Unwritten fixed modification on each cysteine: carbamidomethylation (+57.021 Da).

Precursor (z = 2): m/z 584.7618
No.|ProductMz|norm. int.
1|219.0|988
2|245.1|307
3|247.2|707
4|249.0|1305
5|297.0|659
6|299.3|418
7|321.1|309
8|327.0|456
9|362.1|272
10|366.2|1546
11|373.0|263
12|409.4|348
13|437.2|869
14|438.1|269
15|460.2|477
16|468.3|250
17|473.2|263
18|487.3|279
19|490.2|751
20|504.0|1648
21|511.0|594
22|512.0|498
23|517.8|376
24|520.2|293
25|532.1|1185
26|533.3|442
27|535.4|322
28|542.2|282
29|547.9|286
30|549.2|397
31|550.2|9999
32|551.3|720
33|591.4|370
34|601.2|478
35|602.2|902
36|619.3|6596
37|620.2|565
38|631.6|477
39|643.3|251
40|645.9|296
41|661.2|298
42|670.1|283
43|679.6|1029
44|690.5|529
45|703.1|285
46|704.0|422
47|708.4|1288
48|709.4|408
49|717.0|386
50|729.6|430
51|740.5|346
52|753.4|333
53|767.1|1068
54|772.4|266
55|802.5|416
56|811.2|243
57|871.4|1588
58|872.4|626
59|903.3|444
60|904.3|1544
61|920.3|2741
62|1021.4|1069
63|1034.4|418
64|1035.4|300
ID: FVDQEPGFTE
Match confidence: very strong
Modified residues: none
Molecular formula: C53H73N11O19
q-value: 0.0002
Protein's organism: Schizosaccharomyces pombe
Neutral mass: 1167.509 Da
Order not fixed by the main ion series: F1-V2, P6-F8, T9-E10
Annotated peaks:
219.0 → a2
247.2 → b2
249.0 → y2
362.1 → b3
473.2 → b4-NH3
490.2 → b4
550.2 → y5
551.3 → y5 isotope
601.2 → b5-H2O
602.2 → b5-NH3
619.3 → b5
620.2 → b5 isotope
661.2 → y6-H2O
903.3 → b8-NH3
904.3 → y8-H2O
920.3 → b8
1021.4 → y9 or b9

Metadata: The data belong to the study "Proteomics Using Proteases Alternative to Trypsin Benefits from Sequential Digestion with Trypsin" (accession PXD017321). Organism(s): Schizosaccharomyces pombe OY26. Conditions of this sample: strain: oy26; material: whole cell lysate; extract: in-gel digest with GluC. Proteins were proteolysed with Glu-C. The peptide ions were fragmented by CID; the mass spectrometer was LTQ Orbitrap Elite. Expect fragment mass errors of up to 0.5 m/z.